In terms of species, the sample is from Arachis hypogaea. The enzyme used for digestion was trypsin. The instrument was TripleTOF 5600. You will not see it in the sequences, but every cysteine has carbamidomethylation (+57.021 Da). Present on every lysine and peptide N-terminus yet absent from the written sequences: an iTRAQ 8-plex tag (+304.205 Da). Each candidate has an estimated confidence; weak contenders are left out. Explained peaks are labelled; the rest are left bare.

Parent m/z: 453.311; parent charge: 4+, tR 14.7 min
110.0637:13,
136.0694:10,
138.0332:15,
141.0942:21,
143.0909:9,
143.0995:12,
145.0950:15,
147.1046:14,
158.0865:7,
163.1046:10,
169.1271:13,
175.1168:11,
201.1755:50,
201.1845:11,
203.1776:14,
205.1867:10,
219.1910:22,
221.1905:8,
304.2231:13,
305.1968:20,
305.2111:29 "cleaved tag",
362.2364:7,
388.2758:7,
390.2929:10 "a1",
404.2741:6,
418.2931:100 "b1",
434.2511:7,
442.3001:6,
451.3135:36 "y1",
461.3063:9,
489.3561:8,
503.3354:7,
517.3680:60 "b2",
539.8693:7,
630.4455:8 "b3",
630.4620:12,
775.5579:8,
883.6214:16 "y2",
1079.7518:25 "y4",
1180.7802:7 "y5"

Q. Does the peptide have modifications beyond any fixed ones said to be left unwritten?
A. The answer is no.

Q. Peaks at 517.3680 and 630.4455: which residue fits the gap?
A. Difference 113.0775, in line with leucine or isoleucine (L/I) (residue mass 113.0841).

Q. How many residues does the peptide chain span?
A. 8 residues.

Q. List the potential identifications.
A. LVITPVKK
ID confidence: 0.99
Lower-ranked matches: none